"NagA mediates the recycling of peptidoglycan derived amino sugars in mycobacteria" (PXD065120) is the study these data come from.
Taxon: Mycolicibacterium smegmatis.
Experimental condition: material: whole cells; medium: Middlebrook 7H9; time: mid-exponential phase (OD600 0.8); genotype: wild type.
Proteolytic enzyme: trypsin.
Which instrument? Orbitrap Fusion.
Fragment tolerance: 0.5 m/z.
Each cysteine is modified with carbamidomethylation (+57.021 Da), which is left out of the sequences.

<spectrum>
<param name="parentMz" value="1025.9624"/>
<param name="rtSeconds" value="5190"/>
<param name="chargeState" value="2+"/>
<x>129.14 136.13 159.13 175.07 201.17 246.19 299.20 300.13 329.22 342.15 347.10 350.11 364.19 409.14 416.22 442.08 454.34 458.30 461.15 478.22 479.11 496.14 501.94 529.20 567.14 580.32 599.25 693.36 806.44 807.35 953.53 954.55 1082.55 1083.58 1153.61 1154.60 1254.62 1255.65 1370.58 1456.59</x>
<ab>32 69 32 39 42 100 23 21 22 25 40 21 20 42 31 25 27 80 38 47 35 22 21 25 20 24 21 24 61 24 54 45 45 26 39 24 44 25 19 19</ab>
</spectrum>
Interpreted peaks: 175.07 -> y1, 329.22 -> y3, 416.22 -> y4, 529.20 -> y5, 806.44 -> y8, 953.53 -> y9, 1082.55 -> y10, 1153.61 -> y11, 1254.62 -> y12, 1456.59 -> y14, 246.19 -> b2, 409.14 -> b3, 496.14 -> b4, 478.22 -> b4-H2O, 567.14 -> a5, 136.13 -> imm. Y, 807.35 -> y8 iso1, 1083.58 -> y10 iso1, 1154.60 -> y11 iso1, 1255.65 -> y12 iso1
First choice: MNYSVSDTAEFGGYLSGPR
Match probability: 0.99
Also possible: nothing close
Error: +0.0 ppm
Share of listed intensity explained: 56%
Bonds covered: 13 of 18
Source protein: Ketol-acid reductoisomerase (NADP(+)) (ilvC, A0QUX8)
Position in protein: 248-266
Organism: Mycolicibacterium smegmatis